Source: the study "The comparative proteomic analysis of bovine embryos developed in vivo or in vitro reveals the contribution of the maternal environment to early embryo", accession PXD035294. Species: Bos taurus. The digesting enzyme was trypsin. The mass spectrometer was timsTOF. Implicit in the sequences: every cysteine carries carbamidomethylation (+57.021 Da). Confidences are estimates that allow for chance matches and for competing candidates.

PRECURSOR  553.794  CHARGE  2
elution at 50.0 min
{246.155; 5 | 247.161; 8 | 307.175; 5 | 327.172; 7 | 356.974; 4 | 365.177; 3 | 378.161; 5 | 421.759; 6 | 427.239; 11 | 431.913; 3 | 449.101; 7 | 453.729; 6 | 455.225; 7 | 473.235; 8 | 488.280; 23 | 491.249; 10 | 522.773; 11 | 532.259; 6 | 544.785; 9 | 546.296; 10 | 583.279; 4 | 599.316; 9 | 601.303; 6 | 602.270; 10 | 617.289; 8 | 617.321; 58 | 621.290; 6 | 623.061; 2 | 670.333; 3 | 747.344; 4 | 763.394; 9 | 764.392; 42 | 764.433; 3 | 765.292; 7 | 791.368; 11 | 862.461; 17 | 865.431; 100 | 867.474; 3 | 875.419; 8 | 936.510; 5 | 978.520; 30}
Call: QLTFEEIAR [0.99]
Mods: none
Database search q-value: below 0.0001
Organism: Bos taurus
Precursor neutral mass: 1105.573 Da
Peaks accounted for: 246.155 is y2; 378.161 is int. TFE; 473.235 is b4-NH3; 488.280 is y4; 491.249 is int. LTFE; 544.785 is prec-H2O++; 599.316 is y5-H2O; 617.321 is y5; 764.392 is y6; 865.431 is y7; 978.520 is y8